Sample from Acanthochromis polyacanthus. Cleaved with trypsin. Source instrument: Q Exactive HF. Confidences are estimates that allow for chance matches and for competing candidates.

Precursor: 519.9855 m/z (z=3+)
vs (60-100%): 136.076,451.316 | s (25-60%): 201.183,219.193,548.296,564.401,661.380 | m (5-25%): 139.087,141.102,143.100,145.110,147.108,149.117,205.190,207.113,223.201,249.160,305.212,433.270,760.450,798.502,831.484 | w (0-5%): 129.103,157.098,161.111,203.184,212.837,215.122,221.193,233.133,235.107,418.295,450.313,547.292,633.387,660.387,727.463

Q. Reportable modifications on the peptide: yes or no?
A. Yes: an iTRAQ 8-plex tag on the N-terminus and an iTRAQ 8-plex tag on K8.

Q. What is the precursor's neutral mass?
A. Subtract 1.00728 from the m/z and multiply the result by 3: 1556.935 Da.

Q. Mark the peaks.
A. 136.076 is Y immonium, 207.113 is int(AY-CO), 235.107 is int(AY), 305.212 is intact tag, 433.270 is b1+, 451.316 is y1+, 548.296 is b2+, 564.401 is y2+, 633.387 is a3+, 661.380 is b3+, 727.463 is y3+, 760.450 is b4+, 798.502 is y4+, 831.484 is b5+

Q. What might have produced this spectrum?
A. (itraq8)-QDLVAYLK(itraq8) (0.99)

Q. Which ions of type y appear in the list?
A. y1, y2, y3 and y4.

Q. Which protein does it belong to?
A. Cytochrome c (A0A3Q1ETE0), residues 93 to 100.

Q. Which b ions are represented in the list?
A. b1, b2, b3, b4 and b5.

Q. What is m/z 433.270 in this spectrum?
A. The ion observed at m/z 433.270 is b1+. It represents the first residue (Q), charge 1+.